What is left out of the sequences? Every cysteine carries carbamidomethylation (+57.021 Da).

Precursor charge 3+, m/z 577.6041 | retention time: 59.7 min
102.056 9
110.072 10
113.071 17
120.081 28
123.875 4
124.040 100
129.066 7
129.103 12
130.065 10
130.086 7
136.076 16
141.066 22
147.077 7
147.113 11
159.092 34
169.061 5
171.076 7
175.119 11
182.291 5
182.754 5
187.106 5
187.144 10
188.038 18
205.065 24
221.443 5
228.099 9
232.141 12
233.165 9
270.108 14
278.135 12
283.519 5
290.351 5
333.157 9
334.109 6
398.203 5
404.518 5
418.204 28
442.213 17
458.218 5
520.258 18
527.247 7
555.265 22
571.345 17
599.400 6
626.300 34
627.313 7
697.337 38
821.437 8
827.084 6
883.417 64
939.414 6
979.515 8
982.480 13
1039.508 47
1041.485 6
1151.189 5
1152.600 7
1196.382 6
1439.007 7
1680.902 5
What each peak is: 883.42 (y8), 1039.51 (y10), 697.34 (y7), 626.30 (y6), 159.09 (Imm-W), 418.20 (y4), 205.07 (b2), 141.07 (b2-CH4SO), 555.27 (y5), 520.26 (y10^2), 442.21 (y8^2), 270.11 (b3-CH4SO), 982.48 (y9), 278.14 (y5^2), 232.14 (y2), 175.12 (y1), 110.07 (Imm-H), 102.06 (Imm-E), 1152.60 (y11), 334.11 (b3)
Interpretation: GM[+15.9949]EGSTLGVWAAHGEGR (0.99)
Elemental formula: C72H111N23O25S
Calculated monoisotopic mass: 1729.7842 Da
Explained intensity: 51%
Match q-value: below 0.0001
Precursor neutral mass: 1729.790 Da
Residues the ladder does not order: G1-M2, G4-T6, G14-E15

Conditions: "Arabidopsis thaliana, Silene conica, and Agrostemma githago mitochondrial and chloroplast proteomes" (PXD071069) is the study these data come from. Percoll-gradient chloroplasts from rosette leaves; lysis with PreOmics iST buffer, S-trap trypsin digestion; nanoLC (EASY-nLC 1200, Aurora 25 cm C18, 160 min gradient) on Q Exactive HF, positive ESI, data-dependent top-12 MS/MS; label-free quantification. Experimental condition: organism: Arabidopsis thaliana; strain: Col-0; material: purified chloroplasts from rosette leaves; time: about 9 weeks after sowing; medium: potting mix, short day (10 h light); extract: PreOmics iST lysis, S-trap tryptic digest. Protein digestion was performed with trypsin. Precursors were fragmented using HCD; instrument: Q Exactive HF.